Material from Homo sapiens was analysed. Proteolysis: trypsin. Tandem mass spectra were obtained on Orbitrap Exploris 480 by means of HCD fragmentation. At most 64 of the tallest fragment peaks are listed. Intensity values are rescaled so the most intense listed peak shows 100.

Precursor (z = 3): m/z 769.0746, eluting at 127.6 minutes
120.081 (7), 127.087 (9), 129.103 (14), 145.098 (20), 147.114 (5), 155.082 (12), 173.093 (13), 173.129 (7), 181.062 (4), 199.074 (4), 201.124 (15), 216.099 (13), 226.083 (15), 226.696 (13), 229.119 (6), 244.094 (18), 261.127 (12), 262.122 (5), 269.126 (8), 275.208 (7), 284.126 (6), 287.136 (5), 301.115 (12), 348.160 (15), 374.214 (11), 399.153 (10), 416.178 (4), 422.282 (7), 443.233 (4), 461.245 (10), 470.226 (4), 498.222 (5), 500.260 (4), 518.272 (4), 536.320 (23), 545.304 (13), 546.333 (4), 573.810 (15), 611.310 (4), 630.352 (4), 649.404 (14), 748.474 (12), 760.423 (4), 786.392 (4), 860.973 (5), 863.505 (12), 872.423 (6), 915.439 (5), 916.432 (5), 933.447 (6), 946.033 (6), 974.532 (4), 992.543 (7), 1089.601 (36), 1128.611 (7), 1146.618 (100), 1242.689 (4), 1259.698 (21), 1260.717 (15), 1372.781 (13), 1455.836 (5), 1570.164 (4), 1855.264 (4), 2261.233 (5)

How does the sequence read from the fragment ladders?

The neutral mass calculated from the precursor m/z 769.0746 and charge 3+ is 2304.202 Da.

y series, C-terminal residue first, counted from water plus a proton (19.018):
y1 147.114: +128.096 = K
y2 275.208: +128.094 = K
y3 422.282: +147.074 = F
y4 536.320: +114.038 = N
y5 649.404: +113.084 = L/I
y6 748.474: +99.070 = V
y7 863.505: +115.031 = D
y8 992.543: +129.038 = E
y9 1089.601: +97.058 = P
y10 1146.618: +57.017 = G
y11 1259.698: +113.080 = L/I
y12 1372.781: +113.083 = L/I
Gap from the last y ion to MH+: 932.43 = unidentified residues

b series read N-terminus first; origin at a proton (1.007):
b2 173.093: +172.086 = a gap (could be A + T, in either order)
b3 287.136: +114.043 = N
b4 416.178: +129.042 = E
b(n) 786.392: +370.214 = unidentified residues
b(n) 933.447: +147.055 = M(+15.99)

Partial sequence: (172.086 Da)NE(370.214 Da)M[+15.9949]LLGPEDVLNFKK. L = Leu or Ile.

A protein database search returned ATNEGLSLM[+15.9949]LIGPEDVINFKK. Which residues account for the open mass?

172.086 = AT (calculated 172.085)
370.214 = GLSL (calculated 370.222)
Calculated mass 2304.204 Da; observed 2304.202 Da.

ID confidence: 0.99
What each peak is: 1146.618 y10+ | 1089.601 y9+ | 536.320 y4+ | 1259.698 y11+ | 145.098 a2+ | 244.094 int NE | 573.810 y10++ | 348.160 int SLM[+15.9949] | 201.124 int LS | 226.083 int NE-H2O | 649.404 y5+ | 129.103 y1-H2O+ | 1372.781 y12+ | 216.099 int TN | 545.304 y9++ | 173.093 b2+ | 301.115 int NEG | 863.505 y7+ | 155.082 b2-H2O+ | 748.474 y6+ | 261.127 int LM[+15.9949] | 374.214 int LM[+15.9949]L | 461.245 int LSLM[+15.9949] | 399.153 b4-NH3+ | 269.126 b3-H2O+ | 422.282 y3+ | 120.081 imm. F | 275.208 y2+ | 173.129 int LS-CO | 992.543 y8+ | 1128.611 y10-H2O+ | 284.126 int GPE | 933.447 b9+ | 287.136 b3+ | 147.114 y1+ | 915.439 b9-H2O+ | 1242.689 y11-NH3+ | 974.532 y8-H2O+ | 760.423 y13++ | 786.392 b8+ | 416.178 b4+ | 630.352 y11++